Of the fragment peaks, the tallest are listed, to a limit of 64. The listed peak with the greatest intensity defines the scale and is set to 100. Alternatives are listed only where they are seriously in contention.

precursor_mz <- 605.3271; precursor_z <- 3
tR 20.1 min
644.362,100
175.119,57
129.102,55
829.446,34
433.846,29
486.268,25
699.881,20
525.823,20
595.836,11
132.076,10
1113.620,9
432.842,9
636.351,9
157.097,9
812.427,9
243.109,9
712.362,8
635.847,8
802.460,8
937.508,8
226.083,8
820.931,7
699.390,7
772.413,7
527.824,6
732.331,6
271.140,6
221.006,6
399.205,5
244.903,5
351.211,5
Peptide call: GVNQQPPRPKPEPVDR
Match confidence: secure
Other contenders: -
Precursor mass error: -0.0 ppm
Intensity explained: 75%
Bond coverage: 8 of 15
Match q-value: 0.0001
Observed mass: 1812.959 Da
Assignments: 644.362 y11^2+, 175.119 y1, 129.102 a2, 829.446 y14^2+, 486.268 y4, 699.881 y12-17^2+, 595.836 y10^2+, 636.351 y11-17^2+ iso1, 157.097 b2, 243.109 internal NQ, 712.362 y6, 635.847 y11-17^2+, 937.508 y8, 820.931 y14-17^2+, 699.390 y12-18^2+, 772.413 y13^2+, 271.140 b3, 351.211 internal PPR

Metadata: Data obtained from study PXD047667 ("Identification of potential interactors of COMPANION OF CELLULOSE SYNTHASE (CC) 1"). The sample is from Arabidopsis thaliana. Sample details: material: seedlings; time: 10 days growth; medium: liquid half-strength Murashige and Skoog with 1% sucrose; extract: microsomal fraction, anti-GFP immunoprecipitation. The protein sample was treated with trypsin for digestion. Precursors were fragmented using HCD; instrument: Q Exactive HF.